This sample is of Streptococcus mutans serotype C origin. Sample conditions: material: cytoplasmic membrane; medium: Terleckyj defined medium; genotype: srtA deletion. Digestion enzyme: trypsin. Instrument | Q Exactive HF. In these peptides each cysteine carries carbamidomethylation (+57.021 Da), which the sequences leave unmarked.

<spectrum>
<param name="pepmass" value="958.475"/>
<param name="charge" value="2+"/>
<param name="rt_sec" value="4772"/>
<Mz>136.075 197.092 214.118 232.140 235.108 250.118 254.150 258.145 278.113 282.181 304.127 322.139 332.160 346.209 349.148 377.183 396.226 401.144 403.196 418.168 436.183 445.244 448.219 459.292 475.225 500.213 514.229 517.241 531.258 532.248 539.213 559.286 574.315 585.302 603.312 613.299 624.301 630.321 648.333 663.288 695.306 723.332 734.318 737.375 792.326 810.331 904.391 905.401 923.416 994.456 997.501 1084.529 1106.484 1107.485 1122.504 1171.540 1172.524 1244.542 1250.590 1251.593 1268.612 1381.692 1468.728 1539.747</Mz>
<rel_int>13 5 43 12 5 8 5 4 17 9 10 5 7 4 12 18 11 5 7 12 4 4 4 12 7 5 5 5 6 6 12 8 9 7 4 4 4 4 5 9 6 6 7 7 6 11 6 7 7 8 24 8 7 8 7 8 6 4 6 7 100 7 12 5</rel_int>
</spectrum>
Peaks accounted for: {"346.209": "y3", "459.292": "y4", "574.315": "y5", "737.375": "y6", "997.501": "y8", "1084.529": "y9", "1171.540": "y10", "1268.612": "y11", "1381.692": "y12", "1468.728": "y13", "1539.747": "y14", "214.118": "b2", "377.183": "b3", "448.219": "b4", "648.333": "b6", "258.145": "y2-NH3", "1250.590": "y11-H2O", "1251.593": "y11-NH3", "197.092": "b2-NH3", "517.241": "b5-H2O", "630.321": "b6-H2O", "235.108": "YA internal", "250.118": "NY-CO internal", "278.113": "NY internal", "304.127": "YAS-H2O internal", "322.139": "YAS internal", "349.148": "NYA internal", "436.183": "NYAS internal", "539.213": "PYYD internal", "695.306": "PSSPYY internal", "723.332": "PYYDLA internal", "136.075": "imm. Y"}
Shortlist: {"VNYASLPSSPYYDLAQK": 0.99}
Elemental formula: C88H130N20O28
Backbone bonds with an ion: 12 of 16
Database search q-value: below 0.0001
Protein match: O-acetylhomoserine aminocarboxypropyltransferase/cysteine synthase (IGS65_002430, A0AAX1K3H3)
Neutral mass: 1914.935 Da
Order not fixed by the main ion series: V1-N2, P10-Y11, A15-K17